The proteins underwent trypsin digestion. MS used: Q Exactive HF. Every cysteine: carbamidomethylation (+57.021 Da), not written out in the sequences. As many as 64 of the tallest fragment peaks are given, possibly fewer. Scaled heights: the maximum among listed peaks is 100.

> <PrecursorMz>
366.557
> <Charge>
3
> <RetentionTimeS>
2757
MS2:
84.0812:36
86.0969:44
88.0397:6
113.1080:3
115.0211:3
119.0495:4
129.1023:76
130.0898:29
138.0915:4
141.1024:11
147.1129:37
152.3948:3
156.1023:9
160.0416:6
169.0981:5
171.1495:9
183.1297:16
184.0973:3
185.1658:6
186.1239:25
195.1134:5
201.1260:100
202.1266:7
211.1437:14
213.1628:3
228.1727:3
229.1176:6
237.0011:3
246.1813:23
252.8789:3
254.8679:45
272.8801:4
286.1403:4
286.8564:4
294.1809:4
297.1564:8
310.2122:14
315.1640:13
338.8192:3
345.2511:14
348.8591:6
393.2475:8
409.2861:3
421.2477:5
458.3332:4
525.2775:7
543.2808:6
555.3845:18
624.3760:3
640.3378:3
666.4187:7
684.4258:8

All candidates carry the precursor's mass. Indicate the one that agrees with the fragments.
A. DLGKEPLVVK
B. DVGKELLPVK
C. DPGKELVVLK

Pick A, DLGKEPLVVK.

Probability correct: 0.99
Matched peaks:
201.1260 a2
129.1023 y1-H2O
86.0969 immonium L/I
147.1129 y1
84.0812 immonium K-NH3
186.1239 internal GK
246.1813 y2
555.3845 y5
310.2122 internal PLV
345.2511 y3
211.1437 internal PL
315.1640 internal GKE
684.4258 y6
297.1564 internal GKE-H2O
666.4187 y6-H2O
229.1176 b2
543.2808 b5
88.0397 a1
286.1403 b3
458.3332 y4
228.1727 y2-H2O
640.3378 b6